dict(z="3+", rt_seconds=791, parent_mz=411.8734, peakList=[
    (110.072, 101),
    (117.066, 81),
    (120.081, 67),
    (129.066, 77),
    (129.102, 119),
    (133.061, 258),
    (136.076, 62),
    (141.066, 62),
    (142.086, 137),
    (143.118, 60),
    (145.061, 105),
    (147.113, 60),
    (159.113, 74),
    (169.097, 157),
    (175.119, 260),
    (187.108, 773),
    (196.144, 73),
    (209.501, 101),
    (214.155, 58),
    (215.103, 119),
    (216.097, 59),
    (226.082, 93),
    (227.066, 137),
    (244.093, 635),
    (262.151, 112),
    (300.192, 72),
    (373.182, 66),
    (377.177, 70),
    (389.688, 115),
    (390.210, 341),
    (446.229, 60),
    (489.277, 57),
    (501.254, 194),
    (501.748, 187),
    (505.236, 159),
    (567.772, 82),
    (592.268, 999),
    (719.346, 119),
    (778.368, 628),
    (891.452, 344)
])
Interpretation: VDQLK(cm)SDQSR (75%)
Observed mass: 1232.598 Da
Peak labels:
y5: 592.268
a2: 187.108
int. DQ: 244.093
y6: 778.368
y7: 891.452
y3: 390.210
y1: 175.119
y8-H2O 2+: 501.254
y8-NH3 2+: 501.748
y4: 505.236
b2: 215.103
y6 2+: 389.688
y2: 262.151
y9 2+: 567.772
int. LK(cm): 300.192
y3-NH3: 373.182
y7 2+: 446.229
int. QS: 216.097

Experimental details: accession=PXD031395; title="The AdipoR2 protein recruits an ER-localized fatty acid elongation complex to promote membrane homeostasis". The study covers Caenorhabditis elegans and Homo sapiens. Sample details: strain: HEK293; material: cells; genotype: HA::AdipoR2 stable expression; extract: anti-HA immunoprecipitate; method: Q Exactive HF, HCD. Digestion enzyme: trypsin. The peptide ions were fragmented by HCD.